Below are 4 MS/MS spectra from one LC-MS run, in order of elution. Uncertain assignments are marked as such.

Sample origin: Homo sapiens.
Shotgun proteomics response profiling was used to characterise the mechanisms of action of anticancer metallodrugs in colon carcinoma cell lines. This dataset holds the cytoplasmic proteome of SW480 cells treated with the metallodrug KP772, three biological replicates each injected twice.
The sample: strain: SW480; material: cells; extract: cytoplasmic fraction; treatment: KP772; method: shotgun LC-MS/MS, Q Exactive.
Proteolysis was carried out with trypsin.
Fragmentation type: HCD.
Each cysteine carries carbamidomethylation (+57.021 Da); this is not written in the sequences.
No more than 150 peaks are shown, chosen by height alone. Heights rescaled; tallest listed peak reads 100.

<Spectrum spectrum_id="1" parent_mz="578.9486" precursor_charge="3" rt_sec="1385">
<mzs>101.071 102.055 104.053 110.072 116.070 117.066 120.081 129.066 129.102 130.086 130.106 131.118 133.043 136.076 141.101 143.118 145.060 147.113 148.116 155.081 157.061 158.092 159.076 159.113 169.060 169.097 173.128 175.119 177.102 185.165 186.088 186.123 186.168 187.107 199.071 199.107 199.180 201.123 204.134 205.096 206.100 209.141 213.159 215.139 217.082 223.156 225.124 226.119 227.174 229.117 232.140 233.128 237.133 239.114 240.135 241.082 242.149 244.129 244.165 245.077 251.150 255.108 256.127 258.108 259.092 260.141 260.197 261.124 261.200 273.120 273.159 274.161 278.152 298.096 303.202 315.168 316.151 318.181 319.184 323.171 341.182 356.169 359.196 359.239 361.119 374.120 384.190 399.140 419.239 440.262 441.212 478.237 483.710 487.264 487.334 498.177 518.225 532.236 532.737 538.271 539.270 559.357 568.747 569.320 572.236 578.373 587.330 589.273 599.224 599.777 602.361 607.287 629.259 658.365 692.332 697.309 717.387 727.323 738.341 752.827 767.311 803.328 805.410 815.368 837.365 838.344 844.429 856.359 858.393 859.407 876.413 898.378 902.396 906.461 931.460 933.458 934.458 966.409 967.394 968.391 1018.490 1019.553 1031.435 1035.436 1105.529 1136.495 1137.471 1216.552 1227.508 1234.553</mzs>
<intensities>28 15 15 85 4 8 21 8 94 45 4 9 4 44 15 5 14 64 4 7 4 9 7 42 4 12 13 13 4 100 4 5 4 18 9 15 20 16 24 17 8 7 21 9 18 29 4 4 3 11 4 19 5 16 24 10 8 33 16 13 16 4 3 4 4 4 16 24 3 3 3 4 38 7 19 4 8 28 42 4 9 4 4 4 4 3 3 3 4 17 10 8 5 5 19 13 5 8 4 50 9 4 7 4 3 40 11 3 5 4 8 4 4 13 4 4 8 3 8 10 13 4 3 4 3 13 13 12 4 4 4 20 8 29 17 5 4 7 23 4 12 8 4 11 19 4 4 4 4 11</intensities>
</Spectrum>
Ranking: {"VLQGSITHCAEPYMK with an M+1 precursor": 0.85}
Share of listed intensity explained: 39%; Cleavages seen: 10 of 14; Species: Homo sapiens
Fragment ions:
147.11 → y1
278.15 → y2
441.21 → y3
538.27 → y4
738.34 → y6
898.38 → y7
1035.44 → y8
518.23 → y8^2
1136.50 → y9
568.75 → y9^2
697.31 → y12^2
213.16 → b2
129.10 → y1-18
130.09 → y1-17
260.14 → y2-18
261.12 → y2-17
752.83 → y13-17^2
185.17 → a2
255.11 → QGS-18 internal
273.12 → QGS internal
361.12 → CAE internal
399.14 → THC internal
498.18 → HCAE internal
101.07 → Imm-Q
102.06 → Imm-E
104.05 → Imm-M
110.07 → Imm-H
133.04 → Imm-C(cam)
136.08 → Imm-Y
130.11 → y1-18 iso1
148.12 → y1 iso1
186.17 → a2 iso1
539.27 → y4 iso1

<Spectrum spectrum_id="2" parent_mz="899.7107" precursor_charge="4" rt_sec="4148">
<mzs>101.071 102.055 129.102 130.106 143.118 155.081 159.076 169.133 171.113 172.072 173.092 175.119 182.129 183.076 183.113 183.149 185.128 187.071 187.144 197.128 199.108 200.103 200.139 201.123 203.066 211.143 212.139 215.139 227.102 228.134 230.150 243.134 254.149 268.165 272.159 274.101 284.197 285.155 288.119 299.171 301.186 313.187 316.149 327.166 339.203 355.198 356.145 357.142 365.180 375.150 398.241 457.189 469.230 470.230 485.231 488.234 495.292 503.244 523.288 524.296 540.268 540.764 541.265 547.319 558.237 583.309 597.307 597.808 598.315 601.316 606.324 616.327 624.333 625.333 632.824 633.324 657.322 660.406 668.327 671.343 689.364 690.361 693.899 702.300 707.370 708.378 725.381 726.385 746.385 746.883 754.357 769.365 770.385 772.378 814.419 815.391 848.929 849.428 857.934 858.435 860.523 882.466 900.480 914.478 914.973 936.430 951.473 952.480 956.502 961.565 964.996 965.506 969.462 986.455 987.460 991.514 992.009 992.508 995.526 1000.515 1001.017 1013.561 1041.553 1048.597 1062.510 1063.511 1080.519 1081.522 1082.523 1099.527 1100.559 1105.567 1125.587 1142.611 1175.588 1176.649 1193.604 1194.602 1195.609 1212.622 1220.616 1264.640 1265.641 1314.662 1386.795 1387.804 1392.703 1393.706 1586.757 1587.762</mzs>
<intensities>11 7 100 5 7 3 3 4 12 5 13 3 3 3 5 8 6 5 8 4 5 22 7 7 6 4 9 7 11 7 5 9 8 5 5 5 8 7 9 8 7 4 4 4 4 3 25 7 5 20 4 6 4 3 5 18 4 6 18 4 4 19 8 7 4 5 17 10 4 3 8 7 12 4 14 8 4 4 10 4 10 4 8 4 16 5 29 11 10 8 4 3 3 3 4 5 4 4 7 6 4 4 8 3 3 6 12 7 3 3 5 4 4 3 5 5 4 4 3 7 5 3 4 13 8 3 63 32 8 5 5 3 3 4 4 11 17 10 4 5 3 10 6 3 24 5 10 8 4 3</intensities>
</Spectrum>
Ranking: {"GAVGCRLQRRVPANYADGVYQALEEPQ(deam)LPNPR": 0.65, "GAVGCRLQRRVPANYADGVYQALEEPQLPN(deam)PR": 0.25}
Species: Homo sapiens
Fragment ions (top candidate):
175.12 → y1
725.38 → y6
951.47 → y8
1080.52 → y9
540.76 → y9^2
1193.60 → y10
597.31 → y10^2
1264.64 → y11
632.82 → y11^2
1392.70 → y12
228.13 → b3
285.16 → b4
1062.51 → y9-18
1175.59 → y10-18
1314.66 → b24-17^2
101.07 → a2
200.14 → a3
268.17 → VPA internal
102.06 → Imm-E
541.27 → y9^2 iso1
597.81 → y10^2 iso1
598.32 → y10^2 iso2
633.32 → y11^2 iso1
726.39 → y6 iso1
952.48 → y8 iso1
1063.51 → y9-18 iso1
1081.52 → y9 iso1
1082.52 → y9 iso2
1194.60 → y10 iso1
1195.61 → y10 iso2
1265.64 → y11 iso1
1393.71 → y12 iso1

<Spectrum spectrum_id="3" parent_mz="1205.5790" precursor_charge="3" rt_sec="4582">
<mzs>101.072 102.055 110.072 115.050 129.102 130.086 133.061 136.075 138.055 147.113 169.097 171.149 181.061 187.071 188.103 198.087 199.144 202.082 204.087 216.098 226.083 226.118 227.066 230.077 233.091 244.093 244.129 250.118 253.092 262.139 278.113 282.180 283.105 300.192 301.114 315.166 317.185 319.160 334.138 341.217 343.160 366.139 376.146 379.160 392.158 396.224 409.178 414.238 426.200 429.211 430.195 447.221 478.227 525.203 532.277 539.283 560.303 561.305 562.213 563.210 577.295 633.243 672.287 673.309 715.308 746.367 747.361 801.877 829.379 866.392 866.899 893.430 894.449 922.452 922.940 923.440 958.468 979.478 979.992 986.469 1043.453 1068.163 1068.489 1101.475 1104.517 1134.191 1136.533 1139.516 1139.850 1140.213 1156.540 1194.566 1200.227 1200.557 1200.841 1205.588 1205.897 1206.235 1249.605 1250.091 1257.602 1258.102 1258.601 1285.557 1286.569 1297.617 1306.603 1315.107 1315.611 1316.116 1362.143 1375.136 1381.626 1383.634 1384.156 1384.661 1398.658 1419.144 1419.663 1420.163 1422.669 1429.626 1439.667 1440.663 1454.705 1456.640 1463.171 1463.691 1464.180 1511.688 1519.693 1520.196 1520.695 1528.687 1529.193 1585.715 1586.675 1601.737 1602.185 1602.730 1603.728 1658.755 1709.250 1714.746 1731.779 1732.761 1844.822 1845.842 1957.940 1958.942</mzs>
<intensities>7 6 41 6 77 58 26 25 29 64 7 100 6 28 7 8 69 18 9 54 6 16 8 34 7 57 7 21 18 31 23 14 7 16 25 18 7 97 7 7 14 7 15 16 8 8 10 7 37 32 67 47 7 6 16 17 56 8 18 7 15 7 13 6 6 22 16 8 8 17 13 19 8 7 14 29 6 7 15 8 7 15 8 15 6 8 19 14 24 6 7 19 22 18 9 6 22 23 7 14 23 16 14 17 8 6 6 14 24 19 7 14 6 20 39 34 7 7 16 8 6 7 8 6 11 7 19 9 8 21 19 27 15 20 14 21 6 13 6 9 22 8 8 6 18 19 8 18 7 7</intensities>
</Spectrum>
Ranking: {"VVTNYNSAHDQNSNLLIEYFRNEFGEIQGDK": 0.99}
Share of listed intensity explained: 63%; Cleavages seen: 22 of 30; Species: Homo sapiens
Fragment ions:
147.11 → y1
262.14 → y2
319.16 → y3
447.22 → y4
560.30 → y5
746.37 → y7
893.43 → y8
1136.53 → y10
1439.67 → y12
801.88 → y13^2
1731.78 → y14
866.39 → y14^2
922.94 → y15^2
1957.94 → y16
979.48 → y16^2
1257.60 → y21^2
1315.11 → y22^2
1383.63 → y23^2
1519.69 → y26^2
199.14 → b2
300.19 → b3
414.24 → b4
577.30 → b5
986.47 → b9
1101.48 → b10
672.29 → b12^2
829.38 → b15^2
1463.69 → b25^2
129.10 → y1-18
130.09 → y1-17
244.13 → y2-18
429.21 → y4-18
430.20 → y4-17
1422.67 → y12-17
1585.72 → y13-17
1714.75 → y14-17
1306.60 → y22-17^2
1375.14 → y23-17^2
282.18 → b3-18
396.22 → b4-18
1454.71 → b25-18^2
171.15 → a2
958.47 → a9
187.07 → GE internal
188.10 → TN-28 internal
198.09 → TN-18 internal
202.08 → NS internal
216.10 → TN internal
244.09 → DQ internal
250.12 → NY-28 internal
253.09 → HD internal
278.11 → NY internal
301.11 → QGD internal
315.17 → VTN internal
334.14 → EFG internal
341.22 → NLL internal
379.16 → TNY internal
478.23 → VTNY internal
101.07 → Imm-Q
102.06 → Imm-E
110.07 → Imm-H
136.08 → Imm-Y
561.31 → y5 iso1
866.90 → y14^2 iso1
923.44 → y15^2 iso1
1258.10 → y21^2 iso1
1258.60 → y21^2 iso2
1315.61 → y22^2 iso1
1316.12 → y22^2 iso2
1440.66 → y12 iso1
1520.20 → y26^2 iso1
1520.70 → y26^2 iso2
1958.94 → y16 iso1

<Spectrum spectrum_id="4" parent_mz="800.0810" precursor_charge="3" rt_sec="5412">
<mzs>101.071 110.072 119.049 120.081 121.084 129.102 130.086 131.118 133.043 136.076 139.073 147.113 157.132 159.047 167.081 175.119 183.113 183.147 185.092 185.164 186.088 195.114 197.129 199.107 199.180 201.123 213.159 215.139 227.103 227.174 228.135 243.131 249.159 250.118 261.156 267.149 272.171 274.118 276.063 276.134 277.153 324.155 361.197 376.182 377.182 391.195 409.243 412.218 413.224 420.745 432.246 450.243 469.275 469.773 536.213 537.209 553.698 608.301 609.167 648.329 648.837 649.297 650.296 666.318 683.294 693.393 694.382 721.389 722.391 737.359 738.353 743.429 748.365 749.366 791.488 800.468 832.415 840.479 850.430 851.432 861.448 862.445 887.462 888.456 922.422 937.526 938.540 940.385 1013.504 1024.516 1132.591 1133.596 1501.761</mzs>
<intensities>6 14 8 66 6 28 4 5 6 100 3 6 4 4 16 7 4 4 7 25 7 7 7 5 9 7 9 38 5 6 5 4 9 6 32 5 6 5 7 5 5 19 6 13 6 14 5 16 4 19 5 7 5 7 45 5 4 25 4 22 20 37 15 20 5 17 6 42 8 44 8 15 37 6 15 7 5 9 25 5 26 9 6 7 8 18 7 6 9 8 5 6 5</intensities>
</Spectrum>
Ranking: {"EIPPELGNLPSLNYLVLCDNK": 0.99}
Share of listed intensity explained: 44%; Cleavages seen: 10 of 20; Species: Homo sapiens
Fragment ions:
147.11 → y1
261.16 → y2
376.18 → y3
536.21 → y4
649.30 → y5
748.37 → y6
861.45 → y7
1024.52 → y8
243.13 → b2
850.43 → b8
129.10 → y1-18
130.09 → y1-17
832.42 → b8-18
215.14 → a2
324.16 → PPE internal
391.20 → LNY internal
412.22 → NLPS internal
608.30 → PPELGN internal
133.04 → Imm-C(cam)
136.08 → Imm-Y
377.18 → y3 iso1
413.22 → NLPS internal iso1
650.30 → y5 iso1
749.37 → y6 iso1
851.43 → b8 iso1
862.45 → y7 iso1